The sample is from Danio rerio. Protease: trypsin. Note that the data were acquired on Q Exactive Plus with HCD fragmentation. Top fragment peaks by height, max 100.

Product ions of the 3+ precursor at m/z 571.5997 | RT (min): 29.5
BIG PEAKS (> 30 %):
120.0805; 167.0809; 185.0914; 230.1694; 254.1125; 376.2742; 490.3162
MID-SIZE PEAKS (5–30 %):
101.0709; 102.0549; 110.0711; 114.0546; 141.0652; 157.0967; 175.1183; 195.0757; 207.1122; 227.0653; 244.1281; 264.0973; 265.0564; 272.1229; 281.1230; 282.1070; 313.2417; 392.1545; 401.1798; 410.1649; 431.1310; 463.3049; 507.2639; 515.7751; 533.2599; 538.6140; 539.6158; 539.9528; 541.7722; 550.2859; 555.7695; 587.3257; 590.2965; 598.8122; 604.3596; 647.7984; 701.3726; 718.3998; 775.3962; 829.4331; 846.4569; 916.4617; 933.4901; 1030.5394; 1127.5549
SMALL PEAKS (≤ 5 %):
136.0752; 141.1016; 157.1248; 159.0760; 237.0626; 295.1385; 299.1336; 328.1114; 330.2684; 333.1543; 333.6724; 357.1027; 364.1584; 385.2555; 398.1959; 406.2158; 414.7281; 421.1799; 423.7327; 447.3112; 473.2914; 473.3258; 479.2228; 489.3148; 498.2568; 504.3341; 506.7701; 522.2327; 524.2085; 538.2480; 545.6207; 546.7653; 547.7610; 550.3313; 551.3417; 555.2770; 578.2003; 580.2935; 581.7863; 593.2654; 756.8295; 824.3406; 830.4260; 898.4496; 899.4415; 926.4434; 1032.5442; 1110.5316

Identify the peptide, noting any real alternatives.
(+42.01)-AASFPS(+79.97)PSQNNNK(+229.16)
ID confidence: 99%

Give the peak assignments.
376.27  y_1
490.32  y_2
604.36  y_3
718.40  y_4
846.46  y_5
423.73  y_5++
933.49  y_6
1030.54  y_7
515.78  y_7++
647.80  y_9++
114.05  b_1
185.09  b_2
272.12  b_3
473.29  y_2-NH3
701.37  y_4-NH3
829.43  y_5-NH3
916.46  y_6-NH3
506.77  y_7-H2O++
507.26  y_7-NH3++
550.29  y_8-H3PO4++
598.81  y_9-H3PO4++
167.08  b_2-H2O
254.11  b_3-H2O
401.18  b_4-H2O
157.10  a_2
244.13  a_3
141.07  int(AS-H2O)
159.08  int(AS)
237.06  int(PS(+79.97)-CO)
265.06  int(PS(+79.97))
101.07  imm. Q
120.08  imm. F
230.17  whole tag

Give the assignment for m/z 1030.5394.
m/z 1030.5394 is identified as y_7, representing the last 7 residues (PSQNNNK), charge 1+.

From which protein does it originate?
Cyclin-T1 isoform X1 (ccnt1, A0A8M2B9H0), residues 2 to 14.